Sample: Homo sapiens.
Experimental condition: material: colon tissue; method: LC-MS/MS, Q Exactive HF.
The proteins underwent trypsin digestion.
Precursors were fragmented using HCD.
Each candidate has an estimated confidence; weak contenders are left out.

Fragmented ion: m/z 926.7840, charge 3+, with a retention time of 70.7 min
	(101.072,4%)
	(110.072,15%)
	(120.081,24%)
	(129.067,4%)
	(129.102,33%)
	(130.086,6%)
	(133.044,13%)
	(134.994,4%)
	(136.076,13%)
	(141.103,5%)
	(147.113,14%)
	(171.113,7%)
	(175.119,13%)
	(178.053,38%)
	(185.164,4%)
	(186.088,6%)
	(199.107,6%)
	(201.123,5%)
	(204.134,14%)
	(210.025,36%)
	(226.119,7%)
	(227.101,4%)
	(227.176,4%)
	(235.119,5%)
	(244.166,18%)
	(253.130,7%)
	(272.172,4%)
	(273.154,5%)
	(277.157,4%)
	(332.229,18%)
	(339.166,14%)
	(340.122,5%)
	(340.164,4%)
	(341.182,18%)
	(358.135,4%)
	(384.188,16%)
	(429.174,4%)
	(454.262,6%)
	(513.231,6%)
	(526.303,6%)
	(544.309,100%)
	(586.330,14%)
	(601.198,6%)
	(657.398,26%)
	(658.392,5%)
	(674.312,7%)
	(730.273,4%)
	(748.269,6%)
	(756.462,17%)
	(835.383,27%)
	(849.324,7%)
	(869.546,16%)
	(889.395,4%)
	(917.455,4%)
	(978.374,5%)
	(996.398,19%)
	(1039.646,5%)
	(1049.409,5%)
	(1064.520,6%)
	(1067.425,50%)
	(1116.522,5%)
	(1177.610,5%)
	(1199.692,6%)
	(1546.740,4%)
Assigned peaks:
| m/z | ion |
|---|---|
| 101.072 | imm(Q) |
| 110.072 | imm(H) |
| 120.081 | imm(F) |
| 129.102 | y1-H2O |
| 130.086 | y1-NH3 |
| 133.044 | imm(C(cam)) |
| 147.113 | y1 |
| 171.113 | int GL |
| 186.088 | int GQ |
| 199.107 | int PT |
| 204.134 | y2 |
| 227.176 | int LL |
| 332.229 | y3 |
| 341.182 | int PDK |
| 384.188 | int PTGQ |
| 513.231 | int PTGQE |
| 526.303 | y5-H2O |
| 544.309 | y5 |
| 601.198 | b5 |
| 657.398 | y6 |
| 730.273 | b6-H2O |
| 748.269 | b6 |
| 756.462 | y7 |
| 849.324 | b7 |
| 869.546 | y8 |
| 978.374 | b8-H2O |
| 996.398 | b8 |
| 1039.646 | y10 |
| 1049.409 | b9-H2O |
| 1067.425 | b9 |
| 1199.692 | y11 |
Sequences that fit: {"TC(cam)SHDFTFAPTGQEC(cam)GLLVIPDKGK": "99%"}
PTMs: carbamidomethylation on C2 and carbamidomethylation on C15 | Elemental formula: C121H188N32O39S2 | Monoisotopic mass: 2777.3153 Da | Error: +5.4 ppm | Bond coverage: 14 of 24 | From protein: tRNA (cytosine(34)-C(5))-methyltransferase, mitochondrial (NSUN3, Q9H649) | Residues: 297-321 | Species: Homo sapiens | Neutral mass: 2777.330 Da | Residues whose order the peaks leave open: T1-D5, P10-E14, G16-L17, P21-D22